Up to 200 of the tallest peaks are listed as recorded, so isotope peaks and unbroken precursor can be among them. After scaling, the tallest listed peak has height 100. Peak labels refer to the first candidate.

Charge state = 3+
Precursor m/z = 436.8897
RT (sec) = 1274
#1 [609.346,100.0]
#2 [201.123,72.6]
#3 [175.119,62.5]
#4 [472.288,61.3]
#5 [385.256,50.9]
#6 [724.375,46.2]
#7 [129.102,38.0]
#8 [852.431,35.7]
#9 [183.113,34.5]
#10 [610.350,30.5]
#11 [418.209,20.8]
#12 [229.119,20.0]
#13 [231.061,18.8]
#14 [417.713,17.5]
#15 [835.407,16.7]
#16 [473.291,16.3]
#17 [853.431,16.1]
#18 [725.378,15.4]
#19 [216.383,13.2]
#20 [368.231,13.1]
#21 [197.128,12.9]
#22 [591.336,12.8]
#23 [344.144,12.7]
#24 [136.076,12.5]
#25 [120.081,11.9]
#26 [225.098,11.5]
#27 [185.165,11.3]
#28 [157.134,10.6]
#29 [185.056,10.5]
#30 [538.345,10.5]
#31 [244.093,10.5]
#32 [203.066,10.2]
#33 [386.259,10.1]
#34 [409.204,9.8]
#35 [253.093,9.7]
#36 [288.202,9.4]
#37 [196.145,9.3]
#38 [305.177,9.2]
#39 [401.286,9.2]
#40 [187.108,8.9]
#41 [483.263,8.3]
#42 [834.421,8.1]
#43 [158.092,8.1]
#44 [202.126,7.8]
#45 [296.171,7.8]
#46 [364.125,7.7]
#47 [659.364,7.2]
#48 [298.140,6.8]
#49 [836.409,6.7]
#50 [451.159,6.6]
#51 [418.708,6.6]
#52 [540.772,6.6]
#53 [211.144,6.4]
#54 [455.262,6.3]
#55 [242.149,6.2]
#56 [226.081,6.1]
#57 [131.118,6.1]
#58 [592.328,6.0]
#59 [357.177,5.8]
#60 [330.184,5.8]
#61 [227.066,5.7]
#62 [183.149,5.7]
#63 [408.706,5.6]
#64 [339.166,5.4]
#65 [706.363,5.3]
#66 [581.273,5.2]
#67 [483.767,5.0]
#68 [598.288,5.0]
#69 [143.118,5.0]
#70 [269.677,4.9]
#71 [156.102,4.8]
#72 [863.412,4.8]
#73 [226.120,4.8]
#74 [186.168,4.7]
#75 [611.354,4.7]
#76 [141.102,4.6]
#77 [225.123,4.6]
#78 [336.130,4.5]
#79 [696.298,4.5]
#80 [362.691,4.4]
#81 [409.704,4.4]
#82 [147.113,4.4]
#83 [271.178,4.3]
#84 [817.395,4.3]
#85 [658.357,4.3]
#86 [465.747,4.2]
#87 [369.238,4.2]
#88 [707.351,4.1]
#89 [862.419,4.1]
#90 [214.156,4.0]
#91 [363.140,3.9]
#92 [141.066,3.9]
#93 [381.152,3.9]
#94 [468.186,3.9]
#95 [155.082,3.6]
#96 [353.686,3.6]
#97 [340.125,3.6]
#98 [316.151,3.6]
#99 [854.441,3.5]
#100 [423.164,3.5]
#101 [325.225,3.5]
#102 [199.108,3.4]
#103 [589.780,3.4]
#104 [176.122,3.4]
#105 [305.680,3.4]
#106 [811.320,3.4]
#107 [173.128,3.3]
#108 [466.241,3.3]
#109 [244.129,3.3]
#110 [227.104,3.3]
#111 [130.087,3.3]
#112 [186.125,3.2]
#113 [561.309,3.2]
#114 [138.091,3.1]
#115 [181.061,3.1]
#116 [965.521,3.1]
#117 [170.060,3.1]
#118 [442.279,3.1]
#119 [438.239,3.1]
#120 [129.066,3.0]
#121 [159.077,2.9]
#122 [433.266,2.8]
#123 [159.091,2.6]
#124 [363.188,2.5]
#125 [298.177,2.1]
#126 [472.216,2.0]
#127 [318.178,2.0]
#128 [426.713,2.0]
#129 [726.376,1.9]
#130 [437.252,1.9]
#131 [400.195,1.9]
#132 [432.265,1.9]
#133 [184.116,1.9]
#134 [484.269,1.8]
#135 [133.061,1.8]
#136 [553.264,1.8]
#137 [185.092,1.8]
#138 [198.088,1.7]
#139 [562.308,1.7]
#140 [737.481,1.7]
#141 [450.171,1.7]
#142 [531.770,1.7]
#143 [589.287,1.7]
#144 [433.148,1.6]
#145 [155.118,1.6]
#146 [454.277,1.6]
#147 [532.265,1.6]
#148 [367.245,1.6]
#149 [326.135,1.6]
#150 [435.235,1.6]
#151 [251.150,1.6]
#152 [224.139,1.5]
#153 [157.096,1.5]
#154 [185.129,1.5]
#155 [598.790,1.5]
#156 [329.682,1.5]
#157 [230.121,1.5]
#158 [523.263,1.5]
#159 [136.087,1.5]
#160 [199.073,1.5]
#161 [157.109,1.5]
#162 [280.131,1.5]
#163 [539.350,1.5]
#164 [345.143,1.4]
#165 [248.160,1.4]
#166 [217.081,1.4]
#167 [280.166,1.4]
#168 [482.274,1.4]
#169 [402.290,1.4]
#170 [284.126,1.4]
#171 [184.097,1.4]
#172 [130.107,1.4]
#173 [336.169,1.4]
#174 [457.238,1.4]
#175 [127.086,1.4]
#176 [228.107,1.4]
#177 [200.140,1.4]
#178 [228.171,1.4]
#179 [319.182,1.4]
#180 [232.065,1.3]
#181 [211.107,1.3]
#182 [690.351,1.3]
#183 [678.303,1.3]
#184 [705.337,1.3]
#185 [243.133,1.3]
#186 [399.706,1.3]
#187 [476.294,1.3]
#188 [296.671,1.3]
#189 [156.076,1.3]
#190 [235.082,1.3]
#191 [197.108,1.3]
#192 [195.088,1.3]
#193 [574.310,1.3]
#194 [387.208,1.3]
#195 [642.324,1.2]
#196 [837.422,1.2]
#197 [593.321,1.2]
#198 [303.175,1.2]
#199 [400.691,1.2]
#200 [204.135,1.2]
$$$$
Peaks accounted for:
175.119	y1+ +R
288.202	y2+ +L
385.256	y3+ +P
472.288	y4+ +S
609.346	y5+ +H
305.177	y5++
724.375	y6+ +D
362.691	y6++
852.431	y7+ +Q
965.521	y8+ +I
483.263	y8++
540.772	y9++ +D
598.288	y10++ +D
229.119	b2+ +LD
344.144	b3+ +D
157.109	y1-H2O+
158.092	y1-NH3+
271.178	y2-NH3+
367.245	y3-H2O+
368.231	y3-NH3+
454.277	y4-H2O+
455.262	y4-NH3+
591.336	y5-H2O+
592.328	y5-NH3+
296.171	y5-H2O++
706.363	y6-H2O+
707.351	y6-NH3+
353.686	y6-H2O++
834.421	y7-H2O+
835.407	y7-NH3+
417.713	y7-H2O++
418.209	y7-NH3++
531.770	y9-H2O++
532.265	y9-NH3++
589.287	y10-H2O++
589.780	y10-NH3++
211.107	b2-H2O+
326.135	b3-H2O+
201.123	a2+
316.151	a3+
157.096	int. SP-CO
183.149	int. PL-CO
185.092	int. SP
203.066	int. DD-CO
211.144	int. PL
214.156	int. IQ-CO
225.098	int. HS
231.061	int. DD
242.149	int. IQ
244.093	int. QD
253.093	int. DH
280.166	int. SPL-H2O
298.177	int. SPL
340.125	int. DHS
357.177	int. DIQ
381.152	int. QDH
435.235	int. HSPL
468.186	int. QDHS
176.122	y1+ M+1
202.126	a2+ M+1
230.121	b2+ M+1
232.065	int. DD M+1
296.671	y5-H2O++ M+1
305.680	y5++ M+1
386.259	y3+ M+1
418.708	y7-NH3++ M+1
473.291	y4+ M+1
483.767	y8++ M+1
484.269	y8++ M+2
598.790	y10++ M+1
610.350	y5+ M+1
611.354	y5+ M+2
725.378	y6+ M+1
726.376	y6+ M+2
836.409	y7-NH3+ M+1
853.431	y7+ M+1
854.441	y7+ M+2
First choice: LDDIQDHSPLR
Probability correct: 99%
Runners-up: n/a
PTMs: none
Molecular formula: C55H89N17O20
Calculated mass: 1307.6470 Da
Error: +0.2 ppm
Intensity explained: 64%
Bonds covered: 10 of 10
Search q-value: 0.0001
Measured neutral mass: 1307.647 Da
Cleavage: one end was not made by the enzyme

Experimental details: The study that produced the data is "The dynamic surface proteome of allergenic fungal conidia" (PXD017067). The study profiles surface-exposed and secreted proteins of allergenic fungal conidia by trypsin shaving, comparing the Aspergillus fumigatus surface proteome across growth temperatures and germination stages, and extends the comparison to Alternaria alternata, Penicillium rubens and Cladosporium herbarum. The sample: organism: Alternaria alternata; material: resting conidia. For digestion, trypsin was used. Spectrometer: Q Exactive.